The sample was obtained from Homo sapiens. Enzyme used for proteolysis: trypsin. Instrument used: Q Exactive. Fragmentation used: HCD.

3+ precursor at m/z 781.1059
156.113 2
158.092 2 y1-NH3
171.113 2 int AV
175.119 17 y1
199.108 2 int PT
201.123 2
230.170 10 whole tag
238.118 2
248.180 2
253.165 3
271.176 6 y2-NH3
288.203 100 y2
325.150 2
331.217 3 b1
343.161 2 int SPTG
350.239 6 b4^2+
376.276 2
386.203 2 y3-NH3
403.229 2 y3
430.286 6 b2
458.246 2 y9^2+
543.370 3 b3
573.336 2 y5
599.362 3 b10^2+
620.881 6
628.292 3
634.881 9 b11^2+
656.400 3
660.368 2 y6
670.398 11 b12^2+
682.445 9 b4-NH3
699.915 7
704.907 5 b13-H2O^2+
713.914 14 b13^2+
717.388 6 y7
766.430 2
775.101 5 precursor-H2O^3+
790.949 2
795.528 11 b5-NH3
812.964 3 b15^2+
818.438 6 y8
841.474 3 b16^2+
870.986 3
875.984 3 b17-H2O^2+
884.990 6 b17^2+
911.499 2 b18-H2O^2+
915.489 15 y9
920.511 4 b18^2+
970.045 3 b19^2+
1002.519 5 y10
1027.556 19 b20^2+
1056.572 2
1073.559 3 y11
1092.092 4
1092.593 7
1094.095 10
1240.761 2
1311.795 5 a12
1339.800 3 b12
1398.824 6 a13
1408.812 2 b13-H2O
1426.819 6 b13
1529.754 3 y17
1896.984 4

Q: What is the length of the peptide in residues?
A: It has 22 residues.

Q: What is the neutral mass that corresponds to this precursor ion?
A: Computed: 2340.296 Da. Method: (m/z − 1.00728) × 3.

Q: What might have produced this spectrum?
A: [TMT6plex]-TVIRLPSGSGAASPTGSAVDIR
Confidence in the match: 0.99

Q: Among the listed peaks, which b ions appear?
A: b1, b2, b3, b4, b10, b11, b12, b13, b15, b16, b17, b18, b19 and b20.

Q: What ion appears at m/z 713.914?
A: The signal at m/z 713.914 is annotated b13^2+: the first 13 residues (TVIRLPSGSGAAS), charge 2+.

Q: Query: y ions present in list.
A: y1, y2, y3, y5, y6, y7, y8, y9, y10, y11 and y17.